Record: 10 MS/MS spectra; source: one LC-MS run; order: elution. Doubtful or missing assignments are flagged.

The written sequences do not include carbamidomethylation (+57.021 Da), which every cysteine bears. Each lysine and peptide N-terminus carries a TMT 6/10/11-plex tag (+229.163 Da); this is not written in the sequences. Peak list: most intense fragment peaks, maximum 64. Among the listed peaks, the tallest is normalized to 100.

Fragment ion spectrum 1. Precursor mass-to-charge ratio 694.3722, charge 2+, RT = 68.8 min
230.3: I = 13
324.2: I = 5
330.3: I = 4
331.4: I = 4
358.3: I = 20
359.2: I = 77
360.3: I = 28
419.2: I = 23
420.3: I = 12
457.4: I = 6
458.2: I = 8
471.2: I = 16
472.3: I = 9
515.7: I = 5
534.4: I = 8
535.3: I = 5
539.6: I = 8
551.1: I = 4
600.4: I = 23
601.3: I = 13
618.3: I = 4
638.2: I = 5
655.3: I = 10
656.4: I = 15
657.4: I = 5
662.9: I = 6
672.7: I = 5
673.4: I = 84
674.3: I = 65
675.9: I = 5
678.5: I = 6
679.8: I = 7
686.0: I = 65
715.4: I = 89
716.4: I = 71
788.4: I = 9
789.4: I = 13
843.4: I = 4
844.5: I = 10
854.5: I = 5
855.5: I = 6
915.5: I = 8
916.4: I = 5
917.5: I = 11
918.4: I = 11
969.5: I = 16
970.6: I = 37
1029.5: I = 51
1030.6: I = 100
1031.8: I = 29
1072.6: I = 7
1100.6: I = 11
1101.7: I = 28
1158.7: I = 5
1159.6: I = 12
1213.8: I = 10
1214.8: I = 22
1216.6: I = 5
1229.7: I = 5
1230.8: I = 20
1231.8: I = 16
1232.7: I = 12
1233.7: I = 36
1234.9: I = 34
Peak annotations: y3 +ALR 359.2, y6 +QAD 673.4, y7 +D 788.4, y8 +Q(+0.98) 917.5, y9 +I 1030.6, y9++ 515.7, b1 +Q 358.3, b2 +I 471.2, b3 +Q(+0.98) 600.4, b4 +D 715.4, b5 +Q 843.4, b7 +AD 1029.5, b8 +A 1100.6, y4-NH3 457.4, y6-NH3 656.4, a1 330.3, a8 1072.6, y6-NH3 13C 657.4, y9 13C 1031.8
Rank 1: QIQ(+0.98)DQADALR, high, 98%
Elemental formula: C55[13C]4H99N16[15N]O21
Mass error: -0.5 ppm
Measured neutral mass: 1386.730 Da

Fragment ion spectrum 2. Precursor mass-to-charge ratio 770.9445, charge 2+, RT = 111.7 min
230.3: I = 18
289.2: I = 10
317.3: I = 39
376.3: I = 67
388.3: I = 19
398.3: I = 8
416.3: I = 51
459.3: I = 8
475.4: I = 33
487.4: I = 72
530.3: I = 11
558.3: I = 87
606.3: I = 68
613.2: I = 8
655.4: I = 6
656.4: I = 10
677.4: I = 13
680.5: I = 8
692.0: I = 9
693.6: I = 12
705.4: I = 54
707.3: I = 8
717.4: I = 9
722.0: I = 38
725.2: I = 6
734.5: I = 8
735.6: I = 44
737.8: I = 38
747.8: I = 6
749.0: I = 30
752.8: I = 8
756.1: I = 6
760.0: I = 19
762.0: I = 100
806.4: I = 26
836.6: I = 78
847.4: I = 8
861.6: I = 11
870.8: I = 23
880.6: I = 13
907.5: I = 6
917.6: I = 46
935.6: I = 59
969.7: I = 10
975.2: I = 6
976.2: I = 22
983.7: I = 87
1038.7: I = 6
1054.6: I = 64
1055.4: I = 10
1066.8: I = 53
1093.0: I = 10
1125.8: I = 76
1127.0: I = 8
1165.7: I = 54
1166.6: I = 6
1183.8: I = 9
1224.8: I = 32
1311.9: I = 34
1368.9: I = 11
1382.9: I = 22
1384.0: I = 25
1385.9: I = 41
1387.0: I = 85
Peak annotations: y1 +K 376.3, y2 +V 475.4, y3 +M 606.3, y4 +E 735.6, y5 +T 836.6, y6 +F 983.7, y7 +A 1054.6, y8 +A 1125.8, y9 +V 1224.8, y9++ 613.2, b1 +S 317.3, b2 +V 416.3, b3 +A 487.4, b4 +A 558.3, b5 +F 705.4, b6 +T 806.4, b7 +E 935.6, b8 +M 1066.8, b9 +V 1165.7, y4-H2O 717.4, b2-H2O 398.3, b7-H2O 917.6, a1 289.2, a2 388.3, a3 459.3, a4 530.3, a7 907.5, a8 1038.7, parent-H2O++ 762.0, b9 13C 1166.6
Rank 1: SVAAFTEMVK, high, 99%
Elemental formula: C64[13C]8H119N13[15N]2O19S
Mass error: +0.5 ppm
Measured neutral mass: 1539.874 Da

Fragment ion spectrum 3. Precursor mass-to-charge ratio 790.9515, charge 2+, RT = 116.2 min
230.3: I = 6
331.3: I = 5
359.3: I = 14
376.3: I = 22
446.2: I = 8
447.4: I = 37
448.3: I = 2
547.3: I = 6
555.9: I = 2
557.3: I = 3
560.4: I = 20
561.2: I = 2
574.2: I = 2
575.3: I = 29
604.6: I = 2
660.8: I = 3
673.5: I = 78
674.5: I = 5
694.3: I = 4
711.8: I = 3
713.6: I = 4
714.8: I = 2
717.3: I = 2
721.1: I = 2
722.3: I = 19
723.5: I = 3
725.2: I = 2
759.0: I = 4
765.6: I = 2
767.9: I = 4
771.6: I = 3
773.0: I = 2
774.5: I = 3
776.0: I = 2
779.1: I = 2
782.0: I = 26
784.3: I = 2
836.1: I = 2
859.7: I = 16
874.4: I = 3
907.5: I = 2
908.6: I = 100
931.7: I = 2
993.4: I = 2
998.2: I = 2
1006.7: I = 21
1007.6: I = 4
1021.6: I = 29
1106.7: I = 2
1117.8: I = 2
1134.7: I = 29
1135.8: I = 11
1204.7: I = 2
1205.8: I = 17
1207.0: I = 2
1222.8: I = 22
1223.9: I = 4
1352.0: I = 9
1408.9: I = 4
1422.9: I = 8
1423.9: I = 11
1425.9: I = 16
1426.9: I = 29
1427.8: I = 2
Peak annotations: y1 +K 376.3, y2 +A 447.4, y3 +I 560.4, y4 +L 673.5, y6 +AN(+0.98) 859.7, y7 +F 1006.7, y9 +SE 1222.8, b1 +E 359.3, b2 +S 446.2, b3 +E 575.3, b4 +F 722.3, b6 +AN(+0.98) 908.6, b7 +L 1021.6, b8 +I 1134.7, y5-NH3 771.6, y9-H2O 1204.7, b3-H2O 557.3, a1 331.3, a3 547.3, a8 1106.7, b9 or y9-NH3 1205.8, parent-H2O++ 782.0, y2 13C 448.3, y3 13C 561.2, y4 13C 674.5, y7 13C 1007.6, y9 13C 1223.9
Rank 1: ESEFAN(+0.98)LIAK, high, 98%
Elemental formula: C66[13C]8H119N13[15N]2O22
Mass error: +1.3 ppm
Measured neutral mass: 1579.888 Da

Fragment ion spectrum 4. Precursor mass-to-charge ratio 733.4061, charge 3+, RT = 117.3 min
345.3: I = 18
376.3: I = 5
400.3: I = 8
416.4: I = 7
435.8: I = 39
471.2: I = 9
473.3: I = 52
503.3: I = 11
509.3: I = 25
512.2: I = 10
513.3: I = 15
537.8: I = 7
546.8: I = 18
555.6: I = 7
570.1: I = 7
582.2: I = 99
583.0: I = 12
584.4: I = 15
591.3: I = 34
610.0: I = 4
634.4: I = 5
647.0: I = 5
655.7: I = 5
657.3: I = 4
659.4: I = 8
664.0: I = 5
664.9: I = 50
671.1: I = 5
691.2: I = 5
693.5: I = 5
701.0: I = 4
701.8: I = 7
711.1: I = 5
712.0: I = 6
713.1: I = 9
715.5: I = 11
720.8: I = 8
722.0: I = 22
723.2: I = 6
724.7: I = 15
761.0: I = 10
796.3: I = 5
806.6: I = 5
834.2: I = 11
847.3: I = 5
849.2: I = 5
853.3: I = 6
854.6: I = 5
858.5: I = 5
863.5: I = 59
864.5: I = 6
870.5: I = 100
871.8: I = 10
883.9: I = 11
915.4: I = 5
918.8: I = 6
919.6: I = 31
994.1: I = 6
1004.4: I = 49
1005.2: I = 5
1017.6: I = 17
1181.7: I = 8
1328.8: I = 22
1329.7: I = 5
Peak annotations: y1 +K 376.3, y2 +P 473.3, y3 +W 659.4, y5 +PN 870.5, y5++ 435.8, y6 +F 1017.6, y6++ 509.3, b2 +VA 400.3, b3 +A 471.2, b9++ 512.2, b11 +SA 1181.7, b11++ 591.3, b12 +F 1328.8, b12++ 664.9, b15++ +PNW 863.5, b9-H2O++ 503.3, b10-H2O++ 546.8, b11-H2O++ 582.2, b15-H2O++ 854.6, b12 13C 1329.7
Rank 1: VAAPPAGTESAFPNWPK, high, 99%
Elemental formula: C97[13C]8H158N22[15N]2O27
Mass error: +1.2 ppm
Measured neutral mass: 2197.196 Da

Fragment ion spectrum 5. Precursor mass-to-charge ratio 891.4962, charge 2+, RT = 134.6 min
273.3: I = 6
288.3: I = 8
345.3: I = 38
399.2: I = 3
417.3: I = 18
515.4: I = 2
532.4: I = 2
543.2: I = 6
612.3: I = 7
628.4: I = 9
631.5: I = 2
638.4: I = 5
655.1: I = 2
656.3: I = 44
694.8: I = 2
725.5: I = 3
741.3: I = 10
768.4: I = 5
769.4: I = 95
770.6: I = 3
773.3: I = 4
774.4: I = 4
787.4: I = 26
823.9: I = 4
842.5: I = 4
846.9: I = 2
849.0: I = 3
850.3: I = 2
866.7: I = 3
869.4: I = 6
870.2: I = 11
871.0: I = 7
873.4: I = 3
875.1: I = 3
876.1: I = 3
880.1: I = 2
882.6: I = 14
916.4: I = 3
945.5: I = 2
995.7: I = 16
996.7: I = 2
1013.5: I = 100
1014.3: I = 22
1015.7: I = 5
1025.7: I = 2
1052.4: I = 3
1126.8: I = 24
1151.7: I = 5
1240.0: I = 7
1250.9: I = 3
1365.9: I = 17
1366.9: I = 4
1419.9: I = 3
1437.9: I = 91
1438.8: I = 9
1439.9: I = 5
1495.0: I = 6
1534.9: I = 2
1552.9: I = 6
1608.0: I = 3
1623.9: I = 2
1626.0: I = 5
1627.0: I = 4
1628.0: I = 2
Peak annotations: y2 +LR 288.3, y3 +E 417.3, y4 +D 532.4, y5 +V 631.5, y7 +GV 787.4, y8 +Q(+0.98) 916.4, y9 +P 1013.5, y10 +I 1126.8, y13 +PTL 1437.9, b1 +D 345.3, b3 +PT 543.2, b4 +L 656.3, b5 +I 769.4, b6 +P 866.7, b7 +Q(+0.98) 995.7, b9 +GV 1151.7, b10 +V 1250.9, b11 +D 1365.9, b12 +E 1495.0, b13 +L 1608.0, y3-H2O 399.2, y13-H2O 1419.9, b4-H2O 638.4, a4 628.4, parent-H2O++ 882.6, y9 13C 1014.3, b11 13C 1366.9, y13 13C 1438.8
Rank 1: DPTLIPQ(+0.98)GVVDELR, high, 99%
Elemental formula: C76[13C]4H133N18[15N]O26
Mass error: +0.3 ppm
Measured neutral mass: 1780.978 Da

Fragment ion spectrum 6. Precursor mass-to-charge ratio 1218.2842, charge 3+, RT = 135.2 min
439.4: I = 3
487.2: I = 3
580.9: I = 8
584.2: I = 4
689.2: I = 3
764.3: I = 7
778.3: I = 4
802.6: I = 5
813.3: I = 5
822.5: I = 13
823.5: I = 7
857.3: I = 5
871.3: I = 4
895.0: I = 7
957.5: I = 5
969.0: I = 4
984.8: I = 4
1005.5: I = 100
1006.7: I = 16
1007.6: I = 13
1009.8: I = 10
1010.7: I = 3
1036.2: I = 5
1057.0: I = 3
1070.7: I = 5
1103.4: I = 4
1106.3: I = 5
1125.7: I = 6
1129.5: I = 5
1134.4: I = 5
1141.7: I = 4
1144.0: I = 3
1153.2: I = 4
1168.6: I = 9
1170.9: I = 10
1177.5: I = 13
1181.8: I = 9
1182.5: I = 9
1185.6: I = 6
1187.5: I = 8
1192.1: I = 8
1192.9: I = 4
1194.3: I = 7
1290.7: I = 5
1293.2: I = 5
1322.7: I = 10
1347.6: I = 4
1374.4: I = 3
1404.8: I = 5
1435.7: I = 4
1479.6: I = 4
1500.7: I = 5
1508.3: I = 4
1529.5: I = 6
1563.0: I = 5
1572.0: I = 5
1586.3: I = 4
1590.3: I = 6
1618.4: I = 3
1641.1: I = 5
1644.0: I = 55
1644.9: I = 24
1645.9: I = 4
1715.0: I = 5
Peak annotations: y12 1322.7, y13 +L 1435.7, y18++ 1005.5, y23++ 1182.5, b9 1177.5, b10 +L 1290.7, b11 +G 1347.6, b12 +G 1404.8, b15 +PAA 1644.0, b15++ 822.5, b15 13C 1644.9
Rank 1: YQNASTDPALGGPAAPPPPWLIQQ(+0.98)GADAYTAQR, low, 40% / YQNASTDPALGGPAAPPPPWLIQ(+0.98)QGADAYTAQR, very low, 35% / YQNASTDPALGGPAAPPPPWLIQQGADAYTAQ(+0.98)R, very low, 5% / another sequence or form, very low, 20%
The peaks do not settle the modification site.
Measured neutral mass: 3651.831 Da

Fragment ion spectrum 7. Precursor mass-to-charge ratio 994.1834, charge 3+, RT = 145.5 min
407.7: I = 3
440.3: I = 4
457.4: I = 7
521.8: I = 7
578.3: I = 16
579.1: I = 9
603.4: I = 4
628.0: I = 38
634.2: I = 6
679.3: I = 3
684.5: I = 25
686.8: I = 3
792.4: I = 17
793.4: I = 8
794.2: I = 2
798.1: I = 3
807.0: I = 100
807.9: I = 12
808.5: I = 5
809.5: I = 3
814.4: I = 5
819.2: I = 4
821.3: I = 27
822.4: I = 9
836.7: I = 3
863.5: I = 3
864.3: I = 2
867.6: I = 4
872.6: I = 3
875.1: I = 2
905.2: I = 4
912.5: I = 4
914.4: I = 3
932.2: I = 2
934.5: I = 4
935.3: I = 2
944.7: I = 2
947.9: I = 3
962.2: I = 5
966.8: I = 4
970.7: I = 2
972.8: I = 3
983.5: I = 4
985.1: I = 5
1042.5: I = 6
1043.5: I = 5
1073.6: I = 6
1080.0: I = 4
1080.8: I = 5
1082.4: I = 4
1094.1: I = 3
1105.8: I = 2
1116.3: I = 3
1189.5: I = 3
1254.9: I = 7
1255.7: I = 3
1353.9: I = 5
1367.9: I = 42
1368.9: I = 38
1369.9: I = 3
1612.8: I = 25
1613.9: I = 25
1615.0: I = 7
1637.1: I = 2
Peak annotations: y7 821.3, y8 +I 934.5, y15 1612.8, y15++ 807.0, y16++ +L 863.5, b4 603.4, b7 +PGG 814.4, b9 +VE 1042.5, b10++ +I 578.3, b11 +V 1254.9, b11++ 628.0, b12++ +L 684.5, b25++ or b12 1367.9, y7 13C 822.4, b9 13C 1043.5, b11 13C 1255.7, y15 13C 1613.9
Rank 1: AMGNPGGVEIVLPPGPCVAIPADYEAR at M+1, fairly high, 90%
Elemental formula: C129[13C]4H212N33[15N]O39S2
Measured neutral mass: 2979.528 Da (M+1 peak)

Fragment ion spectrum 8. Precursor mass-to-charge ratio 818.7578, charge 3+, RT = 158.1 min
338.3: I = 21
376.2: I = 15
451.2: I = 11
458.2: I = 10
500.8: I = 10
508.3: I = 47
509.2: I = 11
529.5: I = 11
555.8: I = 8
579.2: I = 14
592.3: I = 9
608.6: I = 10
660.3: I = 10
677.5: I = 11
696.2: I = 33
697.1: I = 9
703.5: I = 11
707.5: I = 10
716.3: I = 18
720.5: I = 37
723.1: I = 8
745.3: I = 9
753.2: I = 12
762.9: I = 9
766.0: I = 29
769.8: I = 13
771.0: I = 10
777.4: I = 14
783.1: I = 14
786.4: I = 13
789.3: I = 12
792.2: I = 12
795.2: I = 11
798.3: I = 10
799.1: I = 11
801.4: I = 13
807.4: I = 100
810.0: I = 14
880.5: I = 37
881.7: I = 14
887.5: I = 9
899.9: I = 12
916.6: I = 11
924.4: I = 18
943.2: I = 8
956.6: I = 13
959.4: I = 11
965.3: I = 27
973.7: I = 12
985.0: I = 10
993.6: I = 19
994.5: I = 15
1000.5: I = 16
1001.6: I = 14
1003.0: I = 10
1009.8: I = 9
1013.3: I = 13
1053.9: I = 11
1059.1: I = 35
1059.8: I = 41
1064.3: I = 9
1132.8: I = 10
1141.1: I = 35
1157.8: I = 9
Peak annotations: y2 +YR 338.3, y3 +I 451.2, y4 +G 508.3, y6 +ST 696.2, y8 +VE 924.4, b2 +DL 458.2, b4 +PW(+3.99) 745.3, b6 +AA 887.5, b7 +L 1000.5, b11++ 716.3, b12++ +V 766.0, b18++ 1059.1, b19++ +Y 1141.1, b5-H2O 798.3, y10++ or y5-NH3 592.3, y4 13C 509.2, y6 13C 697.1
Rank 1: DLPW(+3.99)AALGVDCVVESTGIYR, fairly high, 85% / another sequence or form, very low, 15%
Elemental formula: C106[13C]4H173N26[15N]O34S
Mass error: +2.1 ppm
Measured neutral mass: 2453.252 Da

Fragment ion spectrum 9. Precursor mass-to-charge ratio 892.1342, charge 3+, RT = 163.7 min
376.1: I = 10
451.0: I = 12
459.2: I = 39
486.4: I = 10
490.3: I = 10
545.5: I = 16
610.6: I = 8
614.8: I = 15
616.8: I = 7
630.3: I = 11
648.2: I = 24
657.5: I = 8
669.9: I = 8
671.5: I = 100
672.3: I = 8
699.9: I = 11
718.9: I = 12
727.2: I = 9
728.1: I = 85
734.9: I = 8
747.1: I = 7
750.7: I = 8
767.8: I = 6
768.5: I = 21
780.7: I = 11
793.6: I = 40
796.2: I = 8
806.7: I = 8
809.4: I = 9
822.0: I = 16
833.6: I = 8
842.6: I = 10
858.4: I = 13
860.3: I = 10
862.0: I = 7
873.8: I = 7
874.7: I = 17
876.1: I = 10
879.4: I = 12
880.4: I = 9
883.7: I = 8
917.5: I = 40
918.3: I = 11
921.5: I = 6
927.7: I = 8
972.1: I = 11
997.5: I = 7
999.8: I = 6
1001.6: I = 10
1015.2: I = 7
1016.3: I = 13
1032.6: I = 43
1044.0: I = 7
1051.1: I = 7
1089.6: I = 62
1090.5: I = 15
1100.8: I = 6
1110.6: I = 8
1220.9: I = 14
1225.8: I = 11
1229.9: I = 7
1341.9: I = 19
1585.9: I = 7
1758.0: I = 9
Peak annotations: y1 +K 376.1, y3 +GG 490.3, y7 917.5, y7++ 459.2, y8 +D 1032.6, y9 +G 1089.6, y9++ 545.5, b4 648.2, b6 +PL 858.4, b7++ +L 486.4, b8 +Q(+0.98) 1100.8, b10 +QI 1341.9, b10++ 671.5, b11++ +L 728.1, b12 +M 1585.9, b12++ 793.6, b13++ +G 822.0, b14 +D 1758.0, b14++ 879.4, b4-H2O 630.3, b11-H2O++ 718.9, y9 13C 1090.5
Rank 1: TEGMPLLQ(+0.98)QILMGDPNTDGGK, medium, 75% / TEGMPLLQQ(+0.98)ILMGDPNTDGGK, very low, 20%
The peaks do not settle the modification site.
Measured neutral mass: 2673.381 Da

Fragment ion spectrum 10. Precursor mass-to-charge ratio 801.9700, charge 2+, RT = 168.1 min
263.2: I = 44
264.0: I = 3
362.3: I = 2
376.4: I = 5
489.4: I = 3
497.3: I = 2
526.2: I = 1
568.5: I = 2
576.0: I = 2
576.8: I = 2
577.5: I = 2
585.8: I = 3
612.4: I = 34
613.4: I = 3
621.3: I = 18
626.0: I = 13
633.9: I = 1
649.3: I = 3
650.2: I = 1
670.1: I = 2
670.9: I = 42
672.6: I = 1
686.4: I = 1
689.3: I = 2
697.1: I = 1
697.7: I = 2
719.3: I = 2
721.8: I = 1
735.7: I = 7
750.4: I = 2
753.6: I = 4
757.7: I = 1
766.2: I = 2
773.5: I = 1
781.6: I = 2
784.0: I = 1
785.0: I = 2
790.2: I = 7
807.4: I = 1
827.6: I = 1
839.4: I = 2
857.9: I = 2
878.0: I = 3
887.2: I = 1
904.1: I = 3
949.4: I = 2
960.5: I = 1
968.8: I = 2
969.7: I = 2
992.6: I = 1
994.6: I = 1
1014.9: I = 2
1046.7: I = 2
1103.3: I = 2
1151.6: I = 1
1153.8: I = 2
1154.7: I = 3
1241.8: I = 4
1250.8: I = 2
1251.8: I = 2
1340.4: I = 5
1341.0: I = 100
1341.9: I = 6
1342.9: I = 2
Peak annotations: y2 +PF 263.2, b4 612.4, b6 +NI 839.4, b10 1241.8, b11 +V 1341.0, b9-NH3 1153.8, b4 13C 613.4, b11 13C 1341.9
Rank 1: LIVGNITETAVPF, low, 45% / another sequence or form, low, 55%
Measured neutral mass: 1601.925 Da

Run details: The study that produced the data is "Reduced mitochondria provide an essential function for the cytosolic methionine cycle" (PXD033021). The sample comes from Paratrimastix pyriformis. Sample details: material: cells; tmt channels: differential centrifugation subcellular fractions (LOPIT). Proteins were cut into peptides with trypsin. Which instrument and fragmentation? Orbitrap Fusion and CID. Fragment masses are of low resolution, good to about 0.5 m/z.